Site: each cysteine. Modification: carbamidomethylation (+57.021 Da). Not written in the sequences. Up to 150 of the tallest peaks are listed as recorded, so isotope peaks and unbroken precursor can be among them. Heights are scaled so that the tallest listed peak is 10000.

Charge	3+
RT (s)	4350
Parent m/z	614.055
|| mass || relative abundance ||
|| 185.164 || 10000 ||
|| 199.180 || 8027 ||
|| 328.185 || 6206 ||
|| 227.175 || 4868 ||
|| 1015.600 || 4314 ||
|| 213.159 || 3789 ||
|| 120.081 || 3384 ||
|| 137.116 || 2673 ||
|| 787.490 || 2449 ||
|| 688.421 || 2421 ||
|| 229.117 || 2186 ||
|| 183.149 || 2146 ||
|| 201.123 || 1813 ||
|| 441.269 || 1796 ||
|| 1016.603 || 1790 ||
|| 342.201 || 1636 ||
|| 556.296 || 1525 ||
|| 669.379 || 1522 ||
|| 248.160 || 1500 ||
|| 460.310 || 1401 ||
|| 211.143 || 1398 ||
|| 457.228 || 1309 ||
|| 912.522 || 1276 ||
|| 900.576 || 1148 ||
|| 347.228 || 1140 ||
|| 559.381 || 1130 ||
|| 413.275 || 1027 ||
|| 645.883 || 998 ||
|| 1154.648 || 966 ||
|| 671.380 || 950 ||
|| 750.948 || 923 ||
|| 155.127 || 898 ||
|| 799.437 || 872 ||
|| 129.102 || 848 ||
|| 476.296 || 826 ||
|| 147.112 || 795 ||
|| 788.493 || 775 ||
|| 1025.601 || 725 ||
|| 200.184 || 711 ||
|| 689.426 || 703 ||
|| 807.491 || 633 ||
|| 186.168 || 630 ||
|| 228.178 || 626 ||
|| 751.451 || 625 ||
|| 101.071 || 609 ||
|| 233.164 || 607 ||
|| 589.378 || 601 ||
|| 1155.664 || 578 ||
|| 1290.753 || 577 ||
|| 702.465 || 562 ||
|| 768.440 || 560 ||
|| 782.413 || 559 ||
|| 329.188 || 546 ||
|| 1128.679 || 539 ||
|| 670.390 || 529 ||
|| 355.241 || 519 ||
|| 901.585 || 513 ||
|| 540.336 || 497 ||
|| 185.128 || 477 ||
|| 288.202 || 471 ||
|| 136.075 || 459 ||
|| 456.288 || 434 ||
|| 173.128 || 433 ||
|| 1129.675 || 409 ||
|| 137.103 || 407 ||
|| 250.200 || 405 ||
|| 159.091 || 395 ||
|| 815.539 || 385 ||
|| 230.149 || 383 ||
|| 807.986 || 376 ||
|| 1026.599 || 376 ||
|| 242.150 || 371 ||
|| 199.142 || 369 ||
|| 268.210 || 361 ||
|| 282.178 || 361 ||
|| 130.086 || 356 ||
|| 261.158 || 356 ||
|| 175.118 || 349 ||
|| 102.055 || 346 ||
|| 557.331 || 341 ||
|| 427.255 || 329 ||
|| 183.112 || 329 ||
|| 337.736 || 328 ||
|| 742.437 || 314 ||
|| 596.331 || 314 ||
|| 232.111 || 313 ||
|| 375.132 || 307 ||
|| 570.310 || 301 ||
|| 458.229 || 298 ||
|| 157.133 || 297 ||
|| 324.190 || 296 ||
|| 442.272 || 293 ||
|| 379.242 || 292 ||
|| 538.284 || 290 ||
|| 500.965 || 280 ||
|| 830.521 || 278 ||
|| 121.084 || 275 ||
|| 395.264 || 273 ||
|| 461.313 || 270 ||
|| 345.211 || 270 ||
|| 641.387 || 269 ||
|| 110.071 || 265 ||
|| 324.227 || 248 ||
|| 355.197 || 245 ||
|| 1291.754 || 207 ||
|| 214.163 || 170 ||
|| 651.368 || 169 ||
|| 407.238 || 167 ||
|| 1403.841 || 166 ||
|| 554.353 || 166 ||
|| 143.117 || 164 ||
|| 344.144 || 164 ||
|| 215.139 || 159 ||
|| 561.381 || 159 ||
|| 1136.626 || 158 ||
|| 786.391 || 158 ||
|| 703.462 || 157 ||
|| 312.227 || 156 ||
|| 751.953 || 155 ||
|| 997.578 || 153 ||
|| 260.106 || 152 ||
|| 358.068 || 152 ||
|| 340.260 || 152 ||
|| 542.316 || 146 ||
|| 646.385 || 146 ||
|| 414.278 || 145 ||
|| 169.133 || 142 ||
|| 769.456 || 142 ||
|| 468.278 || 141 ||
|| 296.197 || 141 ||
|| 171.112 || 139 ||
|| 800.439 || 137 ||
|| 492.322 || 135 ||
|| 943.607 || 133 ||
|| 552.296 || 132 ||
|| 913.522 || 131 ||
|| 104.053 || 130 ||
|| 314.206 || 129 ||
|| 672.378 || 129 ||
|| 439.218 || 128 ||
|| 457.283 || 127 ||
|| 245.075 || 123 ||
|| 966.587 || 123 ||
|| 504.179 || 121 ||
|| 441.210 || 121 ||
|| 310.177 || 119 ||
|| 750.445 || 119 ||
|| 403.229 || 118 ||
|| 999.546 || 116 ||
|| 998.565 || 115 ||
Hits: {"LILPLK[+8.0142]EILQNTTSLK[+8.0142]": 0.99}
PTMs: a heavy SILAC label on K6 and a heavy SILAC label on K16
Elemental formula: C72[13C]12H150N16[15N]4O24
Cleavages seen: 14 of 15
Source protein: Small subunit processome component 20 homolog (UTP20, O75691)
Position in protein: 1980-1995
Organism: Homo sapiens
Residues the ladder does not order: none
Peak annotations: y1 155.127, y2 268.210, y3 355.241, y4 456.288, y5 557.331, y6 671.380, y7 799.437, y8 912.522, y9 1025.601, y10 1154.648, y11 1290.753, y11 2+ 645.883, y12 1403.841, y13 2+ 750.948, y13 3+ 500.965, y14 2+ 807.491, b2 227.175, b3 340.260, b7 815.539, y1-H2O 137.116, y2-H2O 250.200, y7-NH3 782.413, y10-H2O 1136.626, y13-NH3 2+ 742.437, a2 199.180, internal ILP 324.227, internal LK[+8.0142]E 379.242, internal PLK[+8.0142]E 476.296, internal LK[+8.0142]EI 492.322, internal PLK[+8.0142]EI 589.378, internal PLK[+8.0142]EIL 702.465, immonium Q 101.071, immonium E 102.055, a2 isotope 200.184, b2 isotope 228.178, y11 2+ isotope 646.385, y6 isotope 672.378, internal PLK[+8.0142]EIL isotope 703.462, y13 2+ isotope 751.451, y13 2+ 2nd isotope 751.953, y7 isotope 800.439, y14 2+ isotope 807.986, y8 isotope 913.522, y9 isotope 1026.599, y11 isotope 1291.754

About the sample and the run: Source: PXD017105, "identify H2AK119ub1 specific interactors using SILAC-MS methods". The sample derives from Homo sapiens. Recorded for this sample: strain: HEK293T; material: nuclear extract pull-down; extract: mononucleosome pull-down, in-gel digest; bait: H2AK119ub1 mononucleosome and unmodified H2A mononucleosome mixed. Cleavage enzyme: trypsin. MS/MS on Q Exactive, fragmentation by HCD.